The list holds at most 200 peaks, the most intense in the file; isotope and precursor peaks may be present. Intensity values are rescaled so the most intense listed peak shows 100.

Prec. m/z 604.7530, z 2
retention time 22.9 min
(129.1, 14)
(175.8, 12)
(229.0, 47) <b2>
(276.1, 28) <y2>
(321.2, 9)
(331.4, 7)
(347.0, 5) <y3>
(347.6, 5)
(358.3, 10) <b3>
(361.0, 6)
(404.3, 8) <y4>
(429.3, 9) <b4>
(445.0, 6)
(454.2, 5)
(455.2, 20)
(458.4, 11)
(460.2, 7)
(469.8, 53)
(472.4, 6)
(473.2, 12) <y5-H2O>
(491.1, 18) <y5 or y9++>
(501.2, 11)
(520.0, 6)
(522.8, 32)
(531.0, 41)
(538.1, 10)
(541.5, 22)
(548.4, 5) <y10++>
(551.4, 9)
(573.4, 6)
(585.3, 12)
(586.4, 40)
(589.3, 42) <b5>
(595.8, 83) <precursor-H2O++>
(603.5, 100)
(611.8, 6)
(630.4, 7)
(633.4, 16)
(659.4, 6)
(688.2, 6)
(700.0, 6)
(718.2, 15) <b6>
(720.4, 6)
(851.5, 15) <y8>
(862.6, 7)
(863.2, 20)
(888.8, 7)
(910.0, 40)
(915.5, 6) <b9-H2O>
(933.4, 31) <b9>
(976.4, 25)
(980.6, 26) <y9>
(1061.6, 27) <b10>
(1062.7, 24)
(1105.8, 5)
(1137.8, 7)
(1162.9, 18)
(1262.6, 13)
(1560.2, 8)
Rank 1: LDEAC(cam)ESGAKE
Certainty: 0.99
Chemical formula: C47H77N13O22S
Precursor mass error: -9.3 ppm
Bond coverage: 10 of 10
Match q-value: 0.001
Protein: Uncharacterized protein (dnl_04370, A0A975B3P2)
Position in protein: 127-137
Protein's organism: Desulfonema limicola
Measured neutral mass: 1207.491 Da
Order not fixed by the main ion series: none

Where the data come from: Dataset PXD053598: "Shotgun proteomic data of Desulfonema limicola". The origin of the sample is Desulfonema limicola str. Jadebusen. Sample details: strain: Jadebusen; material: cells; extract: whole-cell urea/thiourea lysate, tryptic in-solution digest (shotgun). The protein sample was treated with trypsin for digestion. The instrument was Bruker Daltonics amaZon series. MS2 resolution: low (0.5 m/z tolerance).